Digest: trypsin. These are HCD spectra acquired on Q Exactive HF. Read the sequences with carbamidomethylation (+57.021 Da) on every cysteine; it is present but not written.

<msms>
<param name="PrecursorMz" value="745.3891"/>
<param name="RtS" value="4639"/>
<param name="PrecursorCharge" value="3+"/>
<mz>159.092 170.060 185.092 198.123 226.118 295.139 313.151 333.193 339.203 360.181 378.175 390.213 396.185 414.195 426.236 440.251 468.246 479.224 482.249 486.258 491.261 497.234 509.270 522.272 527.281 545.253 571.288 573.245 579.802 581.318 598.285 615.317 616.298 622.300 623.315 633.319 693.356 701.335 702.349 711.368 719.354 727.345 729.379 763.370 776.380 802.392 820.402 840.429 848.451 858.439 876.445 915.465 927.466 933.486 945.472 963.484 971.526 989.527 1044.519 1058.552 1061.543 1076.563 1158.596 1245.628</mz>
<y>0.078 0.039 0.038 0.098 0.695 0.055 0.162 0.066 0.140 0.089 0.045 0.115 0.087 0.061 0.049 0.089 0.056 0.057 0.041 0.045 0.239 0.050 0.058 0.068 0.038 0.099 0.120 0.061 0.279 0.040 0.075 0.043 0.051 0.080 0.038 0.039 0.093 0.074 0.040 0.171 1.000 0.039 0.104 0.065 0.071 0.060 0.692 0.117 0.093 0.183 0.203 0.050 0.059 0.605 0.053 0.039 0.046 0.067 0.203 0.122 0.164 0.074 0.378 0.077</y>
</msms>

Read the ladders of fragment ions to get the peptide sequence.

Precursor neutral mass is 2233.145 Da (m/z 745.3891, charge state 3+).

Series: y; read from: C-terminus; start: water plus a proton (19.018):
y2 333.193: +314.175 = possibly K + W (order not shown)
y3 390.213: +57.020 = G
y4 491.261: +101.048 = T
y5 622.300: +131.039 = M
y6 719.354: +97.054 = P
y7 820.402: +101.048 = T
y8 933.486: +113.084 = L/I
y9 1061.543: +128.057 = Q
y10 1158.596: +97.053 = P
y11 1245.628: +87.032 = S
Last y ion to MH+: 988.52 = unidentified residues

Here is the b series, read from the N-terminus and starting from a proton (1.007):
b(n) 339.203: +338.196 = unidentified residues
b(n) 426.236: +87.033 = S
b(n) 527.281: +101.045 = T
b(n) 729.379: +202.098 = perhaps T + T
b(n) 876.445: +147.066 = F
b(n) 989.527: +113.082 = L/I
b(n) 1076.563: +87.036 = S

Reading, N- to C-terminus: {338.196}ST{202.098}FLSPQLTPMTG{314.175} (unresolved stretches are given as masses). Read L as L or I.

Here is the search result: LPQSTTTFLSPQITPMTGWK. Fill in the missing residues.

LPQ weighs 338.195, for the gap of 338.196.
TT weighs 202.095, for the gap of 202.098.
WK weighs 314.174, for the gap of 314.175.
Total: 2233.145 Da calculated, 2233.145 Da from the precursor.

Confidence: 0.99
What each peak is: 159.092 W immonium, 185.092 internal SP, 198.123 internal PQ-28, 226.118 internal PQ, 295.139 internal PQS-18, 313.151 internal PQS, 333.193 y2, 339.203 b3, 360.181 y6(2+), 390.213 y3, 414.195 internal PQST, 426.236 b4, 440.251 internal PQIT, 491.261 y4, 509.270 b5-18, 522.272 y9-18(2+), 527.281 b5, 571.288 y10-17(2+), 573.245 internal PMTGW, 579.802 y10(2+), 616.298 internal PQSTTT, 622.300 y5, 623.315 y11(2+), 711.368 b7-18, 719.354 y6, 729.379 b7, 802.392 y7-18, 820.402 y7, 848.451 a8, 858.439 b8-18, 876.445 b8, 933.486 y8, 971.526 b9-18, 989.527 b9, 1044.519 y9-17, 1058.552 b10-18, 1061.543 y9, 1076.563 b10, 1158.596 y10, 1245.628 y11